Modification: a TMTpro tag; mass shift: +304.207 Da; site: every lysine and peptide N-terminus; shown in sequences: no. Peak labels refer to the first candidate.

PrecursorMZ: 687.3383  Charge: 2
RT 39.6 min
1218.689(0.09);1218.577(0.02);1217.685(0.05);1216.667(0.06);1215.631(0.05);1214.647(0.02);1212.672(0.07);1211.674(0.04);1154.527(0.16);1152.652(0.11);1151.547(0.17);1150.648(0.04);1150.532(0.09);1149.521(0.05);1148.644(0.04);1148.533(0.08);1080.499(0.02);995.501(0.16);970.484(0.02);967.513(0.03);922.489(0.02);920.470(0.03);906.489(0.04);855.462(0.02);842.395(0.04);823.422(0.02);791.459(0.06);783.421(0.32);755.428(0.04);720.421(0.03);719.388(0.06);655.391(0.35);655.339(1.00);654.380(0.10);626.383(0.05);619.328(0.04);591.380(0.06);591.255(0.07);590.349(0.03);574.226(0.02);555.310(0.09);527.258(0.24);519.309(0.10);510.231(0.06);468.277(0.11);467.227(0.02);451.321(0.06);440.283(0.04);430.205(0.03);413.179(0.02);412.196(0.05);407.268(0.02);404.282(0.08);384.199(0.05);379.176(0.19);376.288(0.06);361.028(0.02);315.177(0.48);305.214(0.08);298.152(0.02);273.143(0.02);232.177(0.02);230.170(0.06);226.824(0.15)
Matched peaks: 379.18: y(3), 591.26: y(5), 468.28: b(1), 555.31: b(2), 654.38: b(3), 783.42: b(4), 995.50: b(6), 315.18: y(3)-CH4SO, 430.21: y(4)-CH4SO, 527.26: y(5)-CH4SO, 574.23: y(5)-NH3, 842.40: y(8)-CH4SO, 440.28: a(1), 626.38: a(3), 755.43: a(4), 655.34: prec-CH4SO^2+, 305.21: cleaved tag
Leading candidate: YSVEPN[Deamidated]GM[Oxidation]R
Certainty: secure, 98%
Theoretical neutral mass: 1372.6618 Da
Bond coverage: 5 of 8

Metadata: The digesting enzyme was trypsin. MS used: Orbitrap Fusion Lumos.